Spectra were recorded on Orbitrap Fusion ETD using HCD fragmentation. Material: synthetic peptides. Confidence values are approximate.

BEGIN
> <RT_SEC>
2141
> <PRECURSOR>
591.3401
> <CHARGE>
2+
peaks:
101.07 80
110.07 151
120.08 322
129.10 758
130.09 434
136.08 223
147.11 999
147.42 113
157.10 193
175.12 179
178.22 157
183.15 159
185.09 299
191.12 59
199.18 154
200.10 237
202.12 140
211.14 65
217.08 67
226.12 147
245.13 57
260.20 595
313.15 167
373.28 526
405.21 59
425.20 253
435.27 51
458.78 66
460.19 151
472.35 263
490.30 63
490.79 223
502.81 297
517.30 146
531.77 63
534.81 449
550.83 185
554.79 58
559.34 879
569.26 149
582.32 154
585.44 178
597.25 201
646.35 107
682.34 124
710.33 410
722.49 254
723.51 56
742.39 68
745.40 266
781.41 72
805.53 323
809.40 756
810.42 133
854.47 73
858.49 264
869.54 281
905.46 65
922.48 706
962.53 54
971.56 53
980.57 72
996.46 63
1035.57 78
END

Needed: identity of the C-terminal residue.
That is lysine (K).

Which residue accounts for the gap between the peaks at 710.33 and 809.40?
It works out to 99.07, which fits valine (V) (residue mass 99.07).

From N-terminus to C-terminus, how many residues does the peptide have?
Number of residues: 10.

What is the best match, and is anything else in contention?
[Acetyl]-AAQM[Oxidation]HLVLLK, probability 90%

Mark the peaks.
101.07 -> imm Q; 110.07 -> imm H; 129.10 -> y1-H2O; 130.09 -> y1-NH3; 147.11 -> y1; 157.10 -> a2; 185.09 -> b2; 200.10 -> AQ internal; 260.20 -> y2; 313.15 -> b3; 373.28 -> y3; 405.21 -> b7^2; 435.27 -> y7^2; 460.19 -> b4; 472.35 -> y4; 490.79 -> y8-NH3^2; 502.81 -> y9-CH4SO^2; 534.81 -> y9^2; 559.34 -> prec-CH4SO^2; 585.44 -> y5; 597.25 -> b5; 682.34 -> a6; 710.33 -> b6; 722.49 -> y6; 745.40 -> b7-CH4SO; 781.41 -> a7; 805.53 -> y7-CH4SO; 809.40 -> b7; 858.49 -> b8-CH4SO; 869.54 -> y7; 905.46 -> b8-NH3; 922.48 -> b8; 971.56 -> b9-CH4SO; 980.57 -> y8-NH3; 1035.57 -> b9

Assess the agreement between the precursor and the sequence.
The expected m/z is 591.3392, making the error +1.5 ppm.

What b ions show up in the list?
b2, b3, b4, b5, b6, b7, b8 and b9.

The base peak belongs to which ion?
mz=147.11; ion=y1; description=the last residue (K), charge 1+